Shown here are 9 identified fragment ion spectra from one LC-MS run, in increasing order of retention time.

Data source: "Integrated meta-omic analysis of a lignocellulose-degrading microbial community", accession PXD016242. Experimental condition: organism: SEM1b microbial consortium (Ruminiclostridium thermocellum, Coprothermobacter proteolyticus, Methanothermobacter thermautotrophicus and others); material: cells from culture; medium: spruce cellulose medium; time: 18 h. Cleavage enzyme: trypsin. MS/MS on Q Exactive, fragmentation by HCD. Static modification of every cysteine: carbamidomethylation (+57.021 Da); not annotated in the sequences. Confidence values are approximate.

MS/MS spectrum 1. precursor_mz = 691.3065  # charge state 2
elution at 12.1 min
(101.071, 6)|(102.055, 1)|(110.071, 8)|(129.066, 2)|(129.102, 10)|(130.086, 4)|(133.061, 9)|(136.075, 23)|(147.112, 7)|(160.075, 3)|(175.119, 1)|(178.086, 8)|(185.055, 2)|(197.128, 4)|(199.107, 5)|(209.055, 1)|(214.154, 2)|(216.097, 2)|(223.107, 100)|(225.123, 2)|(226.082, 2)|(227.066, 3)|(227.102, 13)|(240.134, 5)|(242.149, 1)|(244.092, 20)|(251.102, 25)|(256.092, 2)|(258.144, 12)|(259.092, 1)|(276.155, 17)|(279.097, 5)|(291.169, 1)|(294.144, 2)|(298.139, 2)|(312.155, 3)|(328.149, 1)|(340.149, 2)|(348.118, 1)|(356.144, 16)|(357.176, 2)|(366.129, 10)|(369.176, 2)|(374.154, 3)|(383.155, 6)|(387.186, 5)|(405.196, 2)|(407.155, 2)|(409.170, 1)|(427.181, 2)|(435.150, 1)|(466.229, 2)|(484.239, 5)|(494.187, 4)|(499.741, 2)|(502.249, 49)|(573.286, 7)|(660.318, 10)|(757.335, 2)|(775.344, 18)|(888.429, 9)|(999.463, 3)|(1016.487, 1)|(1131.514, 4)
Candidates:
- SYDQIDSAPEEK (high, 99%)
PTMs: none
Molecular formula: C58H88N14O25
Share of listed intensity explained: 84%
Protein: Elongation factor Tu (tuf, L7VVM9)
Location: 48-59
Protein's organism: Thermoclostridium stercorarium
Precursor neutral mass: 1380.598 Da
Assignments: 147.112 -> y_1, 276.155 -> y_2, 405.196 -> y_3, 502.249 -> y_4, 573.286 -> y_5, 660.318 -> y_6, 775.344 -> y_7, 888.429 -> y_8, 1016.487 -> y_9, 1131.514 -> y_10, 251.102 -> b_2, 366.129 -> b_3, 494.187 -> b_4, 129.102 -> y_1-H2O, 130.086 -> y_1-NH3, 258.144 -> y_2-H2O, 387.186 -> y_3-H2O, 484.239 -> y_4-H2O, 757.335 -> y_7-H2O, 999.463 -> y_9-NH3, 499.741 -> y_9-H2O²⁺, 348.118 -> b_3-H2O, 223.107 -> a_2, 199.107 -> int PE-CO, 214.154 -> int QI-CO, 216.097 -> int DQ-CO, 227.102 -> int PE, 242.149 -> int QI, 244.092 -> int DQ, 259.092 -> int EE, 279.097 -> int YD, 298.139 -> int APE, 356.144 -> int PEE, 357.176 -> int DQI, 407.155 -> int YDQ, 427.181 -> int APEE, 101.071 -> Q immonium, 102.055 -> E immonium, 136.075 -> Y immonium

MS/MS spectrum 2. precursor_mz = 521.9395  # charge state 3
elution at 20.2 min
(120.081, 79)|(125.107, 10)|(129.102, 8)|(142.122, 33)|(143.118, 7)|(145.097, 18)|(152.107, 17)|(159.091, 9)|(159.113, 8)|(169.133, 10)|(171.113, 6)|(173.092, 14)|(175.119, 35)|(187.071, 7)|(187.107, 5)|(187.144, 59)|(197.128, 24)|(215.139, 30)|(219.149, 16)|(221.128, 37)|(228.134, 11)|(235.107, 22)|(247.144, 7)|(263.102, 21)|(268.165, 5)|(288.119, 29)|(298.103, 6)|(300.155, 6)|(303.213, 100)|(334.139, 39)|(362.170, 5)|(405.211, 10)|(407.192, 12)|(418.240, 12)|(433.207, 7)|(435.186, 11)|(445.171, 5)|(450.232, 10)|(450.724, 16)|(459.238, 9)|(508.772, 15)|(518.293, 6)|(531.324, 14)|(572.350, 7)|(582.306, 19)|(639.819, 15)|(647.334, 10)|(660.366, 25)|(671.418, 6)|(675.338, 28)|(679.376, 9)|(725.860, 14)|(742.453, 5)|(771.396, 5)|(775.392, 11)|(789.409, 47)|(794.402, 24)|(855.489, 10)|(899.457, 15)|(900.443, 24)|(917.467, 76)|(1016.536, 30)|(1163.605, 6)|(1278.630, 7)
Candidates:
- LTADFVQEELDKR (high, 99%)
PTMs: none
Molecular formula: C68H110N18O24
Share of listed intensity explained: 79%
Protein: Chorismate synthase (aroC, A3DDD8)
Location: 50-62
Protein's organism: Acetivibrio thermocellus
Precursor neutral mass: 1562.797 Da
Assignments: 175.119 -> y_1, 303.213 -> y_2, 418.240 -> y_3, 531.324 -> y_4, 660.366 -> y_5, 789.409 -> y_6, 917.467 -> y_7, 459.238 -> y_7²⁺, 1016.536 -> y_8, 508.772 -> y_8²⁺, 1163.605 -> y_9, 582.306 -> y_9²⁺, 1278.630 -> y_10, 639.819 -> y_10²⁺, 675.338 -> y_11²⁺, 725.860 -> y_12²⁺, 215.139 -> b_2, 647.334 -> b_6, 775.392 -> b_7, 771.396 -> y_6-H2O, 899.457 -> y_7-H2O, 900.443 -> y_7-NH3, 450.232 -> y_7-H2O²⁺, 450.724 -> y_7-NH3²⁺, 197.128 -> b_2-H2O, 268.165 -> b_3-H2O, 187.144 -> a_2, 145.097 -> int TA-CO, 173.092 -> int TA, 187.071 -> int AD, 219.149 -> int FV-CO, 228.134 -> int VQ, 235.107 -> int DF-CO, 247.144 -> int FV, 263.102 -> int DF, 288.119 -> int TAD, 334.139 -> int ADF, 362.170 -> int DFV, 433.207 -> int ADFV, 435.186 -> int TADF, 120.081 -> F immonium

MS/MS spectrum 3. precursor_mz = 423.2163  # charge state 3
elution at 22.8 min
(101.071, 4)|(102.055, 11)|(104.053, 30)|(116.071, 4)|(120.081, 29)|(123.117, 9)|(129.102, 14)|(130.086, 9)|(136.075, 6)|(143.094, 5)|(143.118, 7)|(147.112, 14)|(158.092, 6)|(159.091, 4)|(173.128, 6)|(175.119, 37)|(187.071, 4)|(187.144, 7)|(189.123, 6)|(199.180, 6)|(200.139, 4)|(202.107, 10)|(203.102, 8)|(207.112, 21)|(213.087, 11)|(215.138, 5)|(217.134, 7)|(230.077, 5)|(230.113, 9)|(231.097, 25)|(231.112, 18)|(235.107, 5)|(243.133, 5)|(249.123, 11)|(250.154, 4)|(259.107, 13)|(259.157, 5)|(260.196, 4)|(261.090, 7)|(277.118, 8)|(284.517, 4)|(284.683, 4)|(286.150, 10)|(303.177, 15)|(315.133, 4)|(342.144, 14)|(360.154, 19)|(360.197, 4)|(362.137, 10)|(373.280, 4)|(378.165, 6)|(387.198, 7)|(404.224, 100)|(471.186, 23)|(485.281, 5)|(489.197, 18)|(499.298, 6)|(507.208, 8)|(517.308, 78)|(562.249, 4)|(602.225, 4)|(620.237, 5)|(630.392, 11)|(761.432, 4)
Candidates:
- EFTEMIITQR (high, 99%)
PTMs: none
Molecular formula: C55H90N14O18S
Share of listed intensity explained: 68%
Precursor neutral mass: 1266.627 Da
Assignments: 175.119 -> y_1, 303.177 -> y_2, 404.224 -> y_3, 517.308 -> y_4, 259.157 -> y_4²⁺, 630.392 -> y_5, 761.432 -> y_6, 277.118 -> b_2, 378.165 -> b_3, 507.208 -> b_4, 158.092 -> y_1-NH3, 286.150 -> y_2-NH3, 387.198 -> y_3-NH3, 499.298 -> y_4-H2O, 250.154 -> y_4-H2O²⁺, 259.107 -> b_2-H2O, 360.154 -> b_3-H2O, 489.197 -> b_4-H2O, 620.237 -> b_5-H2O, 102.055 -> a_1, 249.123 -> a_2, 187.144 -> int IT-CO, 203.102 -> int TE-CO, 213.087 -> int TE-H2O, 215.138 -> int IT, 230.113 -> int TQ, 231.097 -> int TE, 261.090 -> int EM, 362.137 -> int TEM, 101.071 -> Q immonium, 104.053 -> M immonium, 120.081 -> F immonium

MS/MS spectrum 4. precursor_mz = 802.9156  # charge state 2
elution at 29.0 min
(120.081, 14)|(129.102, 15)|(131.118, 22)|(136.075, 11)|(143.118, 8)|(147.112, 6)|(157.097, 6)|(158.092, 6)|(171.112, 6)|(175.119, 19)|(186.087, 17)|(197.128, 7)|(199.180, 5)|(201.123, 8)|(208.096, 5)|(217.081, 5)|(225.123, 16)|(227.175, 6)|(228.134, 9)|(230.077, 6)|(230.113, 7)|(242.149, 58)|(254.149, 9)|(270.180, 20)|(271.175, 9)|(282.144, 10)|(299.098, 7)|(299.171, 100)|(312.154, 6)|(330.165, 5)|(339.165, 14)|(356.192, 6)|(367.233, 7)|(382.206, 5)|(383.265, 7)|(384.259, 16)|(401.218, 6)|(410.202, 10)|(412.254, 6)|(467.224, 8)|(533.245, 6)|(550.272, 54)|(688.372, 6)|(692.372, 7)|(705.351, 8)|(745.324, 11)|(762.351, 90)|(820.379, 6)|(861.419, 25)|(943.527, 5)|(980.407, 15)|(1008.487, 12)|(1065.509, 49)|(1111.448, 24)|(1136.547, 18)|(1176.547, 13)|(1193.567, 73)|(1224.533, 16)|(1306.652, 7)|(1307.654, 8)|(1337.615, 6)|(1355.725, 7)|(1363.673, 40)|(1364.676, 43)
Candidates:
- IQGIGAGFVPDNFNR (high, 99%)
PTMs: none
Molecular formula: C72H109N21O21
Share of listed intensity explained: 73%
Protein: Cysteine synthase (Cthe_1840, A3DGI2)
Location: 223-237
Protein's organism: Acetivibrio thermocellus
Precursor neutral mass: 1603.817 Da
Assignments: 175.119 -> y_1, 550.272 -> y_4, 762.351 -> y_6, 861.419 -> y_7, 1008.487 -> y_8, 1065.509 -> y_9, 1136.547 -> y_10, 1193.567 -> y_11, 1306.652 -> y_12, 1363.673 -> y_13, 242.149 -> b_2, 299.171 -> b_3, 412.254 -> b_4, 158.092 -> y_1-NH3, 533.245 -> y_4-NH3, 745.324 -> y_6-NH3, 1176.547 -> y_11-NH3, 225.123 -> b_2-NH3, 282.144 -> b_3-NH3, 271.175 -> a_3, 384.259 -> a_4, 143.118 -> int GI-CO, 171.112 -> int GI, 186.087 -> int QG, 197.128 -> int VP, 228.134 -> int GIG, 230.077 -> int DN, 312.154 -> int VPD, 356.192 -> int QGIG, 401.218 -> int GFVP, 120.081 -> F immonium, 1307.654 -> y_12 isotope, 1364.676 -> y_13 isotope

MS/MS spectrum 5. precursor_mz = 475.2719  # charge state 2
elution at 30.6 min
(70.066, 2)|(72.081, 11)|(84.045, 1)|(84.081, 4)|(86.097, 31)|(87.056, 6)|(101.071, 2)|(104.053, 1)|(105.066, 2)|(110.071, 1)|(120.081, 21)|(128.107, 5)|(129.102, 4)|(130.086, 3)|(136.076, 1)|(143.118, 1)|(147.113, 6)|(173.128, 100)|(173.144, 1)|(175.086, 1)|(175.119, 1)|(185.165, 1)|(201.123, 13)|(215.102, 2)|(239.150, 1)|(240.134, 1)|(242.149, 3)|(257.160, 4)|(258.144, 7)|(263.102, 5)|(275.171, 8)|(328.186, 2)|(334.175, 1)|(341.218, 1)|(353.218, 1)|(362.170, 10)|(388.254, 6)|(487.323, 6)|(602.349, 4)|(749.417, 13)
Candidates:
- SIFDVLQK (high, 99%)
PTMs: none
Molecular formula: C44H72N10O13
Share of listed intensity explained: 90%
Protein: Replicative DNA helicase (Cthe_2256, A3DHM9)
Location: 146-153
Protein's organism: Acetivibrio thermocellus
Precursor neutral mass: 948.529 Da
Assignments: 147.113 -> y_1, 275.171 -> y_2, 388.254 -> y_3, 487.323 -> y_4, 602.349 -> y_5, 749.417 -> y_6, 201.123 -> b_2, 129.102 -> y_1-H2O, 130.086 -> y_1-NH3, 257.160 -> y_2-H2O, 258.144 -> y_2-NH3, 173.128 -> a_2, 215.102 -> int DV, 242.149 -> int LQ, 263.102 -> int FD, 328.186 -> int DVL, 341.218 -> int VLQ, 362.170 -> int FDV, 72.081 -> V immonium, 84.045 -> Q-NH3 immonium, 84.081 -> K-NH3 immonium, 86.097 -> L/I immonium, 101.071 -> Q immonium, 120.081 -> F immonium

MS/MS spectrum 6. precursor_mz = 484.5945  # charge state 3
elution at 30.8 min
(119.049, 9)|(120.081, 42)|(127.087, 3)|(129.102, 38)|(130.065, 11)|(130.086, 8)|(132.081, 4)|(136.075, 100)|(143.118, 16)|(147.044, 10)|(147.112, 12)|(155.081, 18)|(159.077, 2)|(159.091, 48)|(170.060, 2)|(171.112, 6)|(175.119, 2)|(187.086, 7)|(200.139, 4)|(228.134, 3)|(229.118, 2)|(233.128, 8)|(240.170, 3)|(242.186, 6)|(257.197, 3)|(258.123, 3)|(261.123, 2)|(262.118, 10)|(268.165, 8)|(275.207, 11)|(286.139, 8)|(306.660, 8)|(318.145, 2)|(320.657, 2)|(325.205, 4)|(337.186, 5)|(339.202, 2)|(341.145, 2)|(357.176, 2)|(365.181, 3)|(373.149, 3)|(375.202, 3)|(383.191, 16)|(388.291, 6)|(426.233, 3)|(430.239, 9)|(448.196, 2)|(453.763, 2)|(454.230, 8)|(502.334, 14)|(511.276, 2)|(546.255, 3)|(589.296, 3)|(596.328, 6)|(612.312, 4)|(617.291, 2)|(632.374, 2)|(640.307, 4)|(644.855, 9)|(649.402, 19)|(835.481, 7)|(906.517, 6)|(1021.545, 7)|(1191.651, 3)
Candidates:
- YPGLDAWFNLKK (high, 99%)
PTMs: none
Molecular formula: C71H102N16O17
Share of listed intensity explained: 87%
Protein: Enolase (eno, A3DBQ5)
Location: 421-432
Protein's organism: Acetivibrio thermocellus
Precursor neutral mass: 1450.762 Da
Assignments: 147.112 -> y_1, 275.207 -> y_2, 388.291 -> y_3, 502.334 -> y_4, 649.402 -> y_5, 325.205 -> y_5²⁺, 835.481 -> y_6, 906.517 -> y_7, 453.763 -> y_7²⁺, 1021.545 -> y_8, 511.276 -> y_8²⁺, 1191.651 -> y_10, 596.328 -> y_10²⁺, 644.855 -> y_11²⁺, 430.239 -> y_11³⁺, 261.123 -> b_2, 318.145 -> b_3, 546.255 -> b_5, 617.291 -> b_6, 129.102 -> y_1-H2O, 130.086 -> y_1-NH3, 257.197 -> y_2-H2O, 632.374 -> y_5-NH3, 233.128 -> a_2, 589.296 -> a_6, 127.087 -> int PG-CO, 143.118 -> int GL-CO, 155.081 -> int PG, 171.112 -> int GL, 200.139 -> int NL-CO, 228.134 -> int NL, 229.118 -> int LD, 242.186 -> int LK, 258.123 -> int AW, 262.118 -> int FN, 268.165 -> int PGL, 286.139 -> int GLD, 357.176 -> int GLDA, 373.149 -> int DAW, 375.202 -> int FNL, 383.191 -> int PGLD, 448.196 -> int WFN, 454.230 -> int PGLDA, 640.307 -> int PGLDAW, 120.081 -> F immonium, 136.075 -> Y immonium, 159.091 -> W immonium

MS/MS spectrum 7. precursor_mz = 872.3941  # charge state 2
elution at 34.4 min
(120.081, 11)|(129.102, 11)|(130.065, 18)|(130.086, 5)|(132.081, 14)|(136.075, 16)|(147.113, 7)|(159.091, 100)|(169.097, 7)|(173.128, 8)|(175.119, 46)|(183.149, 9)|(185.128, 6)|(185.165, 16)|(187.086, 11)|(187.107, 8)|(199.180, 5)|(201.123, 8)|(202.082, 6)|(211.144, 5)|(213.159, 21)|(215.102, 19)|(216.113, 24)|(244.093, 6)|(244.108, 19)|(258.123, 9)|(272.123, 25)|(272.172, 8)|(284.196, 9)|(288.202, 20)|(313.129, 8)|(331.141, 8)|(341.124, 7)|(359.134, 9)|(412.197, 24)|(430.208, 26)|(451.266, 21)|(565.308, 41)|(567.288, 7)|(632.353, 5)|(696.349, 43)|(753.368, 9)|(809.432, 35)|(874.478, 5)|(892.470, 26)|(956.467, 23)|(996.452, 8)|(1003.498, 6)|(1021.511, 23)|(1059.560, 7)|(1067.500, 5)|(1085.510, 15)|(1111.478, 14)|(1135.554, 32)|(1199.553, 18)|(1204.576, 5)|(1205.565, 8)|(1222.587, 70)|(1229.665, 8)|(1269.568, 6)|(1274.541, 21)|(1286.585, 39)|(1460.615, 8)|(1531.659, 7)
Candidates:
- VDGWSNEM[+15.9949]LMNYIR (high, 99%)
PTMs: oxidation on M8
Molecular formula: C75H114N20O24S2
Share of listed intensity explained: 66%
Protein: Glycine--tRNA ligase (glyQS, A3DF15)
Location: 118-131
Protein's organism: Acetivibrio thermocellus
Precursor neutral mass: 1742.774 Da
Assignments: 175.119 -> y_1, 288.202 -> y_2, 451.266 -> y_3, 565.308 -> y_4, 696.349 -> y_5, 809.432 -> y_6, 956.467 -> y_7, 1085.510 -> y_8, 1199.553 -> y_9, 1286.585 -> y_10, 215.102 -> b_2, 272.123 -> b_3, 892.470 -> y_7-CH4SO, 1021.511 -> y_8-CH4SO, 1067.500 -> y_8-H2O, 1135.554 -> y_9-CH4SO, 1222.587 -> y_10-CH4SO, 1269.568 -> y_10-NH3, 187.107 -> a_2, 202.082 -> int SN, 216.113 -> int GW-CO, 244.093 -> int NE, 244.108 -> int GW, 313.129 -> int GWS-H2O, 331.141 -> int GWS, 359.134 -> int DGW, 136.075 -> Y immonium, 159.091 -> W immonium

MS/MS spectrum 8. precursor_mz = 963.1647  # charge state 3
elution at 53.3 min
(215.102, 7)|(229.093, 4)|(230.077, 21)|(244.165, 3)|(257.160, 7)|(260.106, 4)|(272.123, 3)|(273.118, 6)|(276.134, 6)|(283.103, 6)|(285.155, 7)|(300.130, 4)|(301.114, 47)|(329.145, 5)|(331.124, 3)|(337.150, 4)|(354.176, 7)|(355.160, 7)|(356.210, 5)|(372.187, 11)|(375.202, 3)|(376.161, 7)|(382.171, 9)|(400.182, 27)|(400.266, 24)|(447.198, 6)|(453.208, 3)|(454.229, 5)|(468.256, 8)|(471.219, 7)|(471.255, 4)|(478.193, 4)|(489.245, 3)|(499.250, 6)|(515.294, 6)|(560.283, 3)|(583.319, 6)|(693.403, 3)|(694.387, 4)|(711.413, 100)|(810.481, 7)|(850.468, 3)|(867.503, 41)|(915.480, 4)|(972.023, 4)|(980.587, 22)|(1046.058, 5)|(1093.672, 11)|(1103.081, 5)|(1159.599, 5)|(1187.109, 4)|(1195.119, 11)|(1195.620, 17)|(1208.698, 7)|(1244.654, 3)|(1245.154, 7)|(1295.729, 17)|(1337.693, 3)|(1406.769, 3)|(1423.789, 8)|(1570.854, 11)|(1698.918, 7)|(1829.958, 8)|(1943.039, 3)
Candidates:
- VDGGAVANNFLMQFQSDILGVPVDRPK (high, 99%)
PTMs: none
Molecular formula: C128H203N35O39S
Share of listed intensity explained: 88%
Protein: Glycerol kinase (glpK, F4LVR2)
Location: 406-432
Protein's organism: Tepidanaerobacter acetatoxydans
Precursor neutral mass: 2886.472 Da
Assignments: 244.165 -> y_2, 400.266 -> y_3, 515.294 -> y_4, 711.413 -> y_6, 356.210 -> y_6²⁺, 810.481 -> y_7, 867.503 -> y_8, 980.587 -> y_9, 1093.672 -> y_10, 1208.698 -> y_11, 1295.729 -> y_12, 1423.789 -> y_13, 1570.854 -> y_14, 1698.918 -> y_15, 1829.958 -> y_16, 915.480 -> y_16²⁺, 1943.039 -> y_17, 972.023 -> y_17²⁺, 1159.599 -> y_20²⁺, 1195.119 -> y_21²⁺, 1244.654 -> y_22²⁺, 215.102 -> b_2, 272.123 -> b_3, 329.145 -> b_4, 400.182 -> b_5, 499.250 -> b_6, 693.403 -> y_6-H2O, 694.387 -> y_6-NH3, 850.468 -> y_8-NH3, 1406.769 -> y_13-NH3, 382.171 -> b_5-H2O, 372.187 -> a_5, 471.255 -> a_6, 229.093 -> int NN, 230.077 -> int DGG, 260.106 -> int MQ, 276.134 -> int QF, 285.155 -> int VAN, 300.130 -> int ANN, 301.114 -> int DGGA, 331.124 -> int QSD, 375.202 -> int NFL, 376.161 -> int NNF, 447.198 -> int ANNF, 468.256 -> int PVDR, 478.193 -> int FQSD, 489.245 -> int NNFL, 1195.620 -> y_21²⁺ isotope, 1245.154 -> y_22²⁺ isotope

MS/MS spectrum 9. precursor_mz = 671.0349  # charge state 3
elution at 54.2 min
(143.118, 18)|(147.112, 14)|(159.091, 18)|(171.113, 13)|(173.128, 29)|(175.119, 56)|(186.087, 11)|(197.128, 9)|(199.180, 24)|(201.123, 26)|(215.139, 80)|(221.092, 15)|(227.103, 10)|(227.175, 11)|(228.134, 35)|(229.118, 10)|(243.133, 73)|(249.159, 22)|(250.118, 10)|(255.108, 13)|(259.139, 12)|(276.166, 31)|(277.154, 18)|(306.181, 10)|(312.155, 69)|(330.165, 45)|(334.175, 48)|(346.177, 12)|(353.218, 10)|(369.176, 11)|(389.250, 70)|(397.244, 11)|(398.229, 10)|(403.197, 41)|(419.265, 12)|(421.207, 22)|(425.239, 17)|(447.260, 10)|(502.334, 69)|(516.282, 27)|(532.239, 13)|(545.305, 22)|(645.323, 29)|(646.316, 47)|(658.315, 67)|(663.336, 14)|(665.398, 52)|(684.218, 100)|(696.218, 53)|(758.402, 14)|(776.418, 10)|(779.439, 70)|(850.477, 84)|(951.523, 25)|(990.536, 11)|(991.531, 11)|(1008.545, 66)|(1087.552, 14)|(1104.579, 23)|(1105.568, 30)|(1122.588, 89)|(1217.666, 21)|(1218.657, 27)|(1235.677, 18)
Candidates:
- IESIYGIINGTANYILTR (high, 99%)
PTMs: none
Molecular formula: C91H147N23O28
Share of listed intensity explained: 70%
Precursor neutral mass: 2010.083 Da
Assignments: 175.119 -> y_1, 276.166 -> y_2, 389.250 -> y_3, 502.334 -> y_4, 665.398 -> y_5, 779.439 -> y_6, 850.477 -> y_7, 951.523 -> y_8, 1008.545 -> y_9, 1122.588 -> y_10, 1235.677 -> y_11, 243.133 -> b_2, 330.165 -> b_3, 663.336 -> b_6, 776.418 -> b_7, 259.139 -> y_2-NH3, 990.536 -> y_9-H2O, 1104.579 -> y_10-H2O, 1105.568 -> y_10-NH3, 1217.666 -> y_11-H2O, 312.155 -> b_3-H2O, 425.239 -> b_4-H2O, 645.323 -> b_6-H2O, 758.402 -> b_7-H2O, 215.139 -> a_2, 143.118 -> int GI-CO, 171.113 -> int GI, 173.128 -> int SI-CO, 186.087 -> int AN, 199.180 -> int II-CO, 201.123 -> int SI, 221.092 -> int YG, 227.175 -> int II, 228.134 -> int IN, 249.159 -> int IY-CO, 277.154 -> int IY, 334.175 -> int IYG, 421.207 -> int SIYG, 447.260 -> int IYGI